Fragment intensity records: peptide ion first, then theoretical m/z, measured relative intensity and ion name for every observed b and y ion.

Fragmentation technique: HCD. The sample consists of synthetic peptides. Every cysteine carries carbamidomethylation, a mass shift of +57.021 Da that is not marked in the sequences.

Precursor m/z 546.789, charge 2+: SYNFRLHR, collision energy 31
175.119 100 y1
251.103 16 b2
312.178 8 y2
364.719 5 y5^2+
365.146 6 b3
421.741 4 y6^2+
425.262 10 y3
459.733 5 b7^2+
503.272 4 y7^2+
668.315 10 b5
781.399 8 b6
918.458 49 b7

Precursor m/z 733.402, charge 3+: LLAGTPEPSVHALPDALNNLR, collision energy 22
227.175 33 b2
298.213 8 b3
355.234 2 b4
456.282 16 b5
456.749 4 y8^2+
587.317 2 b12^2+
617.339 1 y11^2+
643.859 4 b13^2+
700.410 2 y6
758.915 11 y14^2+
823.436 1 y15^2+
871.963 100 y16^2+
912.490 14 y8
922.487 8 y17^2+
950.997 27 y18^2+
986.516 75 y19^2+
1025.574 2 y9
1043.058 2 y20^2+
1096.611 2 y10
1233.670 1 y11

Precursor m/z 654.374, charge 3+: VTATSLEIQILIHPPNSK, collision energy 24
201.123 42 b2
234.145 1 y2
272.160 1 b3
340.180 1 y6^2+
373.208 8 b4
445.241 1 y4
453.264 2 y8^2+
460.240 1 b5
509.806 2 y9^2+
542.293 28 y5
573.324 2 b6
573.835 4 y10^2+
630.377 11 y11^2+
679.352 12 y6
694.898 20 y12^2+
702.367 2 b7
710.414 2 b13^2+
751.440 22 y13^2+
792.436 6 y7
794.956 39 y14^2+
845.480 44 y15^2+
880.999 100 y16^2+
905.520 8 y8
931.523 29 y17^2+
1018.604 4 y9
1146.663 4 y10
1259.747 2 y11

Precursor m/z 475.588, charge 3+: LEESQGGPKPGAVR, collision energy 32
175.119 13 y1
243.134 25 b2
250.153 2 y5^2+
274.187 2 y2
362.727 2 y7^2+
372.177 1 b3
391.238 7 y8^2+
402.246 4 y4
419.748 21 y9^2+
483.778 16 y10^2+
499.299 59 y5
527.294 52 y11^2+
591.815 100 y12^2+
627.394 3 y6
656.336 71 y13^2+
724.446 18 y7
781.468 10 y8
838.489 27 y9
966.548 3 y10
1053.580 3 y11

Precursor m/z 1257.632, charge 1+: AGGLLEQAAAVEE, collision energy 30
299.171 74 b4
412.255 32 b5
541.298 41 b6
669.357 42 b7
740.394 82 b8
811.431 100 b9
882.468 79 b10
981.536 17 b11

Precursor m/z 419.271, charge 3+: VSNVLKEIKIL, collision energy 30
132.102 24 y1
187.108 19 b2
245.186 62 y2
301.151 100 b3
372.255 4 y6^2+
373.281 28 y3
400.219 7 b4
428.797 8 y7^2+
478.331 9 y8^2+
486.365 11 y4
535.353 15 y9^2+
578.869 88 y10^2+
615.408 13 y5
743.503 31 y6
770.441 3 b7
856.587 24 y7
883.525 2 b8
955.655 5 y8

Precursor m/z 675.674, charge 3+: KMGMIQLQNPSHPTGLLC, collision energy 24
179.048 76 y1
292.133 21 y2
345.177 2 b6^2+
401.719 2 b7^2+
465.749 1 b8^2+
491.245 4 y9^2+
522.770 3 b9^2+
561.289 2 b5
683.342 3 b12^2+
689.347 5 b6
782.392 2 b14^2+
802.431 4 b7
810.903 7 b15^2+
867.445 56 b16^2+
923.987 100 b17^2+
930.490 3 b8
981.482 8 y9
1044.533 3 b9
1095.525 5 y10
1365.677 2 b12